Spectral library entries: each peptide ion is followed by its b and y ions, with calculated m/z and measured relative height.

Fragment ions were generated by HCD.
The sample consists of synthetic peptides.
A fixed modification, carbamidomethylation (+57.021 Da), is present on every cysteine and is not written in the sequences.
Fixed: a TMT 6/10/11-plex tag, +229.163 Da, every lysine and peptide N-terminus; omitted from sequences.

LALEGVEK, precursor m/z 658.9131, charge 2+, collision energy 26
343.25:70% <b(1)>
376.28:43% <y(1)>
414.29:50% <b(2)>
505.32:36% <y(2)>
527.38:50% <b(3)>
604.39:9% <y(3)>
656.42:100% <b(4)>
661.41:92% <y(4)>
790.45:56% <y(5)>
812.51:28% <b(6)>
903.53:39% <y(6)>
941.55:38% <b(7)>
974.57:64% <y(7)>

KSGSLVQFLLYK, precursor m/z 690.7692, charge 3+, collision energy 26
376.28:18% <y(1)>
409.76:2% <b(4)^2>
466.30:9% <b(5)^2>
515.84:27% <b(6)^2>
520.82:2% <y(6)^2>
539.34:56% <y(2)>
579.87:53% <b(7)^2>
652.42:46% <y(3)>
653.40:68% <b(8)^2>
709.94:100% <b(9)^2>
765.51:22% <y(4)>
766.48:78% <b(10)^2>
848.02:15% <b(11)^2>
912.58:17% <y(5)>
931.60:2% <b(5)>
1030.67:5% <b(6)>
1040.63:10% <y(6)>
1139.70:2% <y(7)>
1158.72:3% <b(7)>
1305.79:1% <b(8)>

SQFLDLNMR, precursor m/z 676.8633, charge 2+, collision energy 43
175.12:72% <y(1)>
306.16:18% <y(2)>
317.20:35% <b(1)>
420.20:11% <y(3)>
445.26:51% <b(2)>
533.29:100% <y(4)>
592.33:43% <b(3)>
648.31:8% <y(5)>
705.41:12% <b(4)>
761.40:6% <y(6)>
820.44:65% <b(5)>
908.47:6% <y(7)>
933.52:7% <b(6)>
1036.52:3% <y(8)>
1047.57:6% <b(7)>

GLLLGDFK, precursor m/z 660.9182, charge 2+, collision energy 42
287.19:58% <b(1)>
376.28:37% <y(1)>
400.28:100% <b(2)>
513.36:80% <b(3)>
523.34:92% <y(2)>
626.44:26% <b(4)>
638.37:10% <y(3)>
683.47:9% <b(5)>
695.39:35% <y(4)>
798.49:38% <b(6)>
808.48:20% <y(5)>
921.56:9% <y(6)>
945.56:3% <b(7)>
1034.64:3% <y(7)>

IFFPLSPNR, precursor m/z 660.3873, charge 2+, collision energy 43
175.12:58% <y(1)>
289.16:3% <y(2)>
343.25:100% <b(1)>
386.21:27% <y(3)>
473.25:11% <y(4)>
490.32:73% <b(2)>
586.33:3% <y(5)>
637.39:63% <b(3)>
683.38:31% <y(6)>
734.44:4% <b(4)>
830.45:11% <y(7)>
847.53:8% <b(5)>
934.56:4% <b(6)>
977.52:23% <y(8)>

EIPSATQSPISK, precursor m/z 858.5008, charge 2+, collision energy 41
359.21:100% <b(1)>
376.28:13% <y(1)>
463.31:23% <y(2)>
472.30:30% <b(2)>
569.35:3% <b(3)>
576.39:2% <y(3)>
656.38:6% <b(4)>
673.44:28% <y(4)>
727.42:5% <b(5)>
760.48:12% <y(5)>
828.47:3% <b(6)>
888.54:2% <y(6)>
956.53:3% <b(7)>
989.58:3% <y(7)>
1043.56:2% <b(8)>
1060.62:1% <y(8)>
1147.65:1% <y(9)>
1244.70:5% <y(10)>

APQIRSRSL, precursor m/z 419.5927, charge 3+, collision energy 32
132.10:10% <y(1)>
219.13:9% <y(2)>
301.21:100% <b(1)>
309.69:4% <y(5)^2>
366.23:4% <y(6)^2>
375.24:5% <y(3)>
398.26:18% <b(2)>
441.77:6% <b(6)^2>
462.27:44% <y(4)>
478.79:33% <y(8)^2>
519.82:3% <b(7)^2>
526.32:49% <b(3)>
639.40:6% <b(4)>

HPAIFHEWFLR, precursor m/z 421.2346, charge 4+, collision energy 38
175.12:42% <y(1)>
184.12:14% <b(1)^2>
232.64:6% <b(2)^2>
268.16:27% <b(3)^2>
288.20:21% <y(2)>
324.71:13% <b(4)^2>
367.23:100% <b(1)>
435.27:44% <y(3)>
444.23:18% <y(6)^2>
464.28:3% <b(2)>
517.76:5% <y(7)^2>
531.29:5% <b(7)^2>
535.32:34% <b(3)>
621.35:53% <y(4)>
648.40:25% <b(4)>
750.39:43% <y(5)>
795.47:15% <b(5)>
887.45:18% <y(6)>
1034.52:11% <y(7)>